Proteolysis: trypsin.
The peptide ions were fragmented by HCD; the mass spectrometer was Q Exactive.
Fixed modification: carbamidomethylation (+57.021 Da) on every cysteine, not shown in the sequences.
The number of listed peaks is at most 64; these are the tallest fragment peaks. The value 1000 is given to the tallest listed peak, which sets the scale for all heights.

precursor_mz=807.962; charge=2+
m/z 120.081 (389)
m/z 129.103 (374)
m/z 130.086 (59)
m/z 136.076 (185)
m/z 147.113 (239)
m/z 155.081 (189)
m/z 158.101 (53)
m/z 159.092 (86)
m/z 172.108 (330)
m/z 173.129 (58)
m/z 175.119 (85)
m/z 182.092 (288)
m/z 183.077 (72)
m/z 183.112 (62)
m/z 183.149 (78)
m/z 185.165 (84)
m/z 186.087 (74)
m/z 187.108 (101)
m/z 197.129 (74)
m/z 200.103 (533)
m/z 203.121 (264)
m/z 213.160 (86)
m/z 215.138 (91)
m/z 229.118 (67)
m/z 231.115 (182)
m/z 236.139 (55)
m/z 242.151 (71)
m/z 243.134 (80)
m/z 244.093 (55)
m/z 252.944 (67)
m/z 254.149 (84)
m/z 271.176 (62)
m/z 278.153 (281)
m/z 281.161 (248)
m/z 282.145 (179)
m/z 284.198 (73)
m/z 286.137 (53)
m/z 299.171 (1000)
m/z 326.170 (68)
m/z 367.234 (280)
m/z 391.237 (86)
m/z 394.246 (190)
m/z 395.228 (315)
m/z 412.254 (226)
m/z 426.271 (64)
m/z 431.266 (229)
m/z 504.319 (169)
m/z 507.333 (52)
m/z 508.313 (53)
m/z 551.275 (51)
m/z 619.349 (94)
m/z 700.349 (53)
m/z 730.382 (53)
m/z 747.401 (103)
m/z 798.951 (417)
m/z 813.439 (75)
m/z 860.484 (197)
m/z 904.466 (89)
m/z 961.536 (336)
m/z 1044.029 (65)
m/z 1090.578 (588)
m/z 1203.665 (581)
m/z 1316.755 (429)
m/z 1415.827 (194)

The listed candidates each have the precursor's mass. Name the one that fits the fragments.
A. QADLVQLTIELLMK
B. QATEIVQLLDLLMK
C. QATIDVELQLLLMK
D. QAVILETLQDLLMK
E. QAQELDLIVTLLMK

The answer is D, QAVILETLQDLLMK. Totals of matched b and y ions: 6 for A, 7 for B, 6 for C, 15 for D and 6 for E.

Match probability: 99%
Peak labels:
- 147.113: y1
- 278.153: y2
- 391.237: y3
- 504.319: y4
- 619.349: y5
- 747.401: y6
- 860.484: y7
- 961.536: y8
- 1090.578: y9
- 1203.665: y10
- 1316.755: y11
- 1415.827: y12
- 200.103: b2
- 299.171: b3
- 412.254: b4
- 129.103: y1-H2O
- 130.086: y1-NH3
- 730.382: y6-NH3
- 182.092: b2-H2O
- 183.077: b2-NH3
- 281.161: b3-H2O
- 282.145: b3-NH3
- 394.246: b4-H2O
- 395.228: b4-NH3
- 507.333: b5-H2O
- 508.313: b5-NH3
- 172.108: a2
- 271.176: a3
- 798.951: parent-H2O++
- 185.165: int. VI-CO
- 197.129: int. TL-H2O
- 213.160: int. VI
- 215.138: int. TL
- 229.118: int. DL
- 242.151: int. LQ
- 243.134: int. LE
- 244.093: int. QD
- 284.198: int. AVI